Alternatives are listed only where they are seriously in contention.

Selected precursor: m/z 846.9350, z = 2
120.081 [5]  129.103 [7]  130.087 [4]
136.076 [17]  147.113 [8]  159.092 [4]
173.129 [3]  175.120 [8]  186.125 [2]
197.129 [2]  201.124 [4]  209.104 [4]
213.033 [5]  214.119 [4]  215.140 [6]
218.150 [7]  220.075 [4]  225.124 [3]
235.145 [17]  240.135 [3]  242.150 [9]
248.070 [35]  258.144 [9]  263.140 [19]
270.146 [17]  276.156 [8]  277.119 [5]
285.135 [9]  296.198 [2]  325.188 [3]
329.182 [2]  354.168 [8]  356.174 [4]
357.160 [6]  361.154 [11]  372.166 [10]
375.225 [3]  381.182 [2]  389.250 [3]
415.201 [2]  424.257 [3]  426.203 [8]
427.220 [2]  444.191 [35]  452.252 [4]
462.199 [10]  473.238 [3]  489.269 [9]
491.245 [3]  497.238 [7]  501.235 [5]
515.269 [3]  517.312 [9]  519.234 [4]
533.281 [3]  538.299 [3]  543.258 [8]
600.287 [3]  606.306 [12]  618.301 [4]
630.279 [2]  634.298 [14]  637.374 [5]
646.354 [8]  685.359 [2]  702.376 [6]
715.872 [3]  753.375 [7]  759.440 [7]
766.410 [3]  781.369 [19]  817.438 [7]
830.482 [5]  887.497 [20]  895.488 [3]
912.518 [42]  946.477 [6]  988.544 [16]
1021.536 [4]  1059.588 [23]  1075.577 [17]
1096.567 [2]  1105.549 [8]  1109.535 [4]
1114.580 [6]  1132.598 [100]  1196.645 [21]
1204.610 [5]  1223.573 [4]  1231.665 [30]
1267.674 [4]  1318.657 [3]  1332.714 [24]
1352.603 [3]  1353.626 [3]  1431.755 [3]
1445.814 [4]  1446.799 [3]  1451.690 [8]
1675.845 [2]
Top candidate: YVYAHFPINVNVEK
Chance of being right: 90%
Modified residues: none; Elemental formula: C81H117N19O21; Mass error: -6.9 ppm; Backbone bonds with an ion: 11 of 13; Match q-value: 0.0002; Protein's organism: Sordaria macrospora; Measured neutral mass: 1691.855 Da; Order not fixed by the main ion series: Y1-V2, P7-I8
Ion assignments: 912.518 (y(8)), 1059.588 (y(9)), 1196.645 (y(10)), 781.369 (b(6)), 263.140 (b(2)), 235.145 (a(2)), 136.076 (imm. Y), 634.298 (b(5)), 606.306 (a(5)), 372.166 (internal YAH), 489.269 (y(4)), 258.144 (y(2)-H2O), 147.113 (y(1)), 1105.549 (b(9)), 426.203 (b(3)), 276.156 (y(2)), 129.103 (y(1)-H2O), 753.375 (a(6)), 497.238 (b(4)), 702.376 (y(6)), 1204.610 (b(10)), 120.081 (imm. F), 130.087 (y(1)-NH3), 356.174 (internal AHF), 519.234 (internal YAHF), 1267.674 (y(11)), 325.188 (internal PIN), 424.257 (internal PINV), 538.299 (internal PINVN), 895.488 (y(8)-NH3), 375.225 (y(3)), 1318.657 (b(11)), 715.872 (y(12) 2+), 685.359 (y(6)-NH3)
Likely co-fragmented peptide: SC[Carbamidomethyl]LTVGSTGALEQTLR, charge 2, m/z 846.93; its peaks: 175.120 (y(1)), 248.070 (b(2)), 361.154 (b(3)), 389.250 (y(3)), 462.199 (b(4)), 517.312 (y(4)), 646.354 (y(5)), 759.440 (y(6)), 887.497 (y(8)), 988.544 (y(9)), 1075.577 (y(10)), 1132.598 (y(11)), 1231.665 (y(12)), 1332.714 (y(13))

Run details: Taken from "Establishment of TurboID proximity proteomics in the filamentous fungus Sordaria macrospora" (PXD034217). Organism: Sordaria macrospora. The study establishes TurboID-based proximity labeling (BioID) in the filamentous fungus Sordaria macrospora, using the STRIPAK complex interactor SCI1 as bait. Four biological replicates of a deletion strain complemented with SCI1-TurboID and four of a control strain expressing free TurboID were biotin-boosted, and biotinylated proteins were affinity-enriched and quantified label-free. Sample details: material: mycelium; medium: Sordaria Westergaard's medium with 50 nM biotin and 40 mg/L arginine; time: 4 days growth; treatment: biotin boost 10 µM, 30 min; extract: biotin affinity purification (Strep-Tactin). Proteins were proteolysed with trypsin. Spectra from Q Exactive HF. Fragments with a clear isotope pattern were recalculated as singly charged ions.